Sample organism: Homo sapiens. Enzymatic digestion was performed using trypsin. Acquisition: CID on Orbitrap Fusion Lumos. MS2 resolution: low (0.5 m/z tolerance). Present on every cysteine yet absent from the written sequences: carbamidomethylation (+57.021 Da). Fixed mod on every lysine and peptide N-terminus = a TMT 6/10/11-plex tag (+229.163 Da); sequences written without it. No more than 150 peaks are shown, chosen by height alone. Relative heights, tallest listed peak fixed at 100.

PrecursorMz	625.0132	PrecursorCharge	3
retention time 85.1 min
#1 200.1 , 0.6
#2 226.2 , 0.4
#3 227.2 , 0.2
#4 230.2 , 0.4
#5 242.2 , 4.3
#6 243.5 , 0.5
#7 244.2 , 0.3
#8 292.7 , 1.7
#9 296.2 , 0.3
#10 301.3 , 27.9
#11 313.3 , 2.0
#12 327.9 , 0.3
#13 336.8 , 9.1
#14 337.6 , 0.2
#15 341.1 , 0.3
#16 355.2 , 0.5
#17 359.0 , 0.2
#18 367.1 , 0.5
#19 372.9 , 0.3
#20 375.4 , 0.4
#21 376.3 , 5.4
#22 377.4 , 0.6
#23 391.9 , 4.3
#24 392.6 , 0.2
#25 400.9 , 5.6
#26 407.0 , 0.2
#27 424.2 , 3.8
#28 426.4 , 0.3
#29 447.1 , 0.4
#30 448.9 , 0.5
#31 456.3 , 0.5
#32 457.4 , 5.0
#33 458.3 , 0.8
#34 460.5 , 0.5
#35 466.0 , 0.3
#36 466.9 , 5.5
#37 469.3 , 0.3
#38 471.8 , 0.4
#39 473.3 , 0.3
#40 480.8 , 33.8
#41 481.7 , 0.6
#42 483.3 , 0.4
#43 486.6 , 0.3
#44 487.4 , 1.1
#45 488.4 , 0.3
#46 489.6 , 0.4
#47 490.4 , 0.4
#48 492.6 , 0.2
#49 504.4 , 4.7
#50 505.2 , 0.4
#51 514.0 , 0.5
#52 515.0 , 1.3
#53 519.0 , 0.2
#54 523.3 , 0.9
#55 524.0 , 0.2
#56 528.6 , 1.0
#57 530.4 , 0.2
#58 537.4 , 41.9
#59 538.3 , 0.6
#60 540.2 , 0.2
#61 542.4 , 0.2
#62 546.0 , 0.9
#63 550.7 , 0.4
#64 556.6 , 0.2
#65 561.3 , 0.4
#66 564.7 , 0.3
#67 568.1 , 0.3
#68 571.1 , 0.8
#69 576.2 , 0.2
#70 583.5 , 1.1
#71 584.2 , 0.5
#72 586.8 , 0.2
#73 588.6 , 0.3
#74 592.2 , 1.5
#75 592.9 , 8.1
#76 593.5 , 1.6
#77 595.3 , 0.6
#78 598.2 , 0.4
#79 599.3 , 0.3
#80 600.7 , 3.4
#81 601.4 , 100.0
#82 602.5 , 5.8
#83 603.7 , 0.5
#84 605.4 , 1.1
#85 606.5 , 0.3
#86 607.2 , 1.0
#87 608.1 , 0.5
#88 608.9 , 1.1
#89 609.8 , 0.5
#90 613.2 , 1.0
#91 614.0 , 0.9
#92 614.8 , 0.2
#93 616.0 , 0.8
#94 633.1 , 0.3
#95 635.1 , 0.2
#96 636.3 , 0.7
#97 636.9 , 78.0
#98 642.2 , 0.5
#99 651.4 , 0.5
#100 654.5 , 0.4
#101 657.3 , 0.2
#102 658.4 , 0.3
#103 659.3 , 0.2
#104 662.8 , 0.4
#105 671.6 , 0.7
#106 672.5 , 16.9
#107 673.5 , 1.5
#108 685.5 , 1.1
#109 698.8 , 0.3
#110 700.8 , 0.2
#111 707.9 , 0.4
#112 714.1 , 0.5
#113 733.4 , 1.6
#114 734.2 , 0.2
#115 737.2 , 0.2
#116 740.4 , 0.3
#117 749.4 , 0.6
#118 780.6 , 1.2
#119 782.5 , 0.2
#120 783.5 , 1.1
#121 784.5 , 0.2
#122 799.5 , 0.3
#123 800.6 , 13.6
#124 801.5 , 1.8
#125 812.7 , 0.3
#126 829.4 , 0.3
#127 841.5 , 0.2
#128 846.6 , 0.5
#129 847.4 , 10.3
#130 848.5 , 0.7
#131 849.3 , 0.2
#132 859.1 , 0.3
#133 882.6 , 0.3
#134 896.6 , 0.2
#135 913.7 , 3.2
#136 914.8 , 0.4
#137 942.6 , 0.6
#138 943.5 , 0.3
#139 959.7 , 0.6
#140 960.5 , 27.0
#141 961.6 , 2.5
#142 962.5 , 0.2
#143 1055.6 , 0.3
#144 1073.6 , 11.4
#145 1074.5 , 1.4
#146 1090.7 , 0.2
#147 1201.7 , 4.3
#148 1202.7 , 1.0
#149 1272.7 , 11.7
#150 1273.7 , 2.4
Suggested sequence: MEDQNIIQAPQK
Match probability: 99%
Elemental formula: C75[13C]8H139N19[15N]2O25S
Monoisotopic mass: 1872.0181 Da
Mass error: -0.2 ppm
Share of listed intensity explained: 84%
Bond coverage: 7 of 11
Order taken from the database: M1-N5
Ions assigned: y3++ 301.3, y4++ 336.8, y1 376.3, y1 13C 377.4, y5++ 400.9, b5++ 424.2, y6++ 457.4, b6++ 480.8, y2 504.4, b7++ 537.4, y3 601.4, y3 13C 602.5, b9++ 636.9, y4 672.5, y4 13C 673.5, y5 800.6, y5 13C 801.5, b5 847.4, b5 13C 848.5, y6 913.7, y6 13C 914.8, b6 960.5, b6 13C 961.6, b7 1073.6, b7 13C 1074.5, b8 1201.7, b8 13C 1202.7, b9 1272.7, b9 13C 1273.7